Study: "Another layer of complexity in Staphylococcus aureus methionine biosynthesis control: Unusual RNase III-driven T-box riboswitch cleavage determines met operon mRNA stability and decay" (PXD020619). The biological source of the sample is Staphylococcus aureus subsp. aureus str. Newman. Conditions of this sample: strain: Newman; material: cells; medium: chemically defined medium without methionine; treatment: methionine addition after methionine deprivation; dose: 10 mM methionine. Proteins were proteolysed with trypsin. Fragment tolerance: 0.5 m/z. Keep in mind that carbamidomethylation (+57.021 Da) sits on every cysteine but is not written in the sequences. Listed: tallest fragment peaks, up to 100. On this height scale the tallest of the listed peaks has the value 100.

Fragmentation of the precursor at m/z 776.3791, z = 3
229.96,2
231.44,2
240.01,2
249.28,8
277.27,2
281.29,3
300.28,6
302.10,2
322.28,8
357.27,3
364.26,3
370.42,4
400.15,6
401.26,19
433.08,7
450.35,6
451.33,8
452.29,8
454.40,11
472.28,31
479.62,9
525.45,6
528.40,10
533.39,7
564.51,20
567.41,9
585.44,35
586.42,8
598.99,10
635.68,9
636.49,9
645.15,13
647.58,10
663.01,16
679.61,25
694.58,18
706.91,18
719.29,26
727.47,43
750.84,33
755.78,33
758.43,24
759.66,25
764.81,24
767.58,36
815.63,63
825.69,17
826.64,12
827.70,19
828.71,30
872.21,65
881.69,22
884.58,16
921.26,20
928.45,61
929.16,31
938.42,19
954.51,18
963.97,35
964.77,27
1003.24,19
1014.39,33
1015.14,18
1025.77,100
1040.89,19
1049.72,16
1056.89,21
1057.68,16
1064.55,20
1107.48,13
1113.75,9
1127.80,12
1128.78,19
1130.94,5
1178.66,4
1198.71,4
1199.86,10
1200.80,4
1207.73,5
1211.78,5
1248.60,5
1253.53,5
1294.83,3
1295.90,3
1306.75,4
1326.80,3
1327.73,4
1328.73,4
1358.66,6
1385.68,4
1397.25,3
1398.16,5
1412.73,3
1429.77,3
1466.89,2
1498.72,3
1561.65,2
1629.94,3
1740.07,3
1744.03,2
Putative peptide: TQQGIENLTDEEAAEIIATDR(+10.01)
Probability correct: 90%
Competing matches: -
PTMs: a heavy SILAC label on R21
Molecular formula: C89[13C]6H157N23[15N]4O40
Precursor error: -0.4 ppm
Order not fixed by the main ion series: Q3-I5, E6-L8, T9-E12, D20-R21
Fragment matches: 872.21 is b16^2; 815.63 is b15^2; 928.45 is b17^2; 963.97 is b18^2; 585.44 is y5; 1014.39 is b19^2; 750.84 is b14^2; 472.28 is y4; 401.26 is y3; 1049.72 is y19^2; 663.01 is y12-18^2; 884.58 is b8; 528.40 is b5; 567.41 is y5-18; 1113.75 is y20^2; 586.42 is y5 13C; 1358.66 is b12; 300.28 is y2; 1429.77 is b13; 229.96 is b2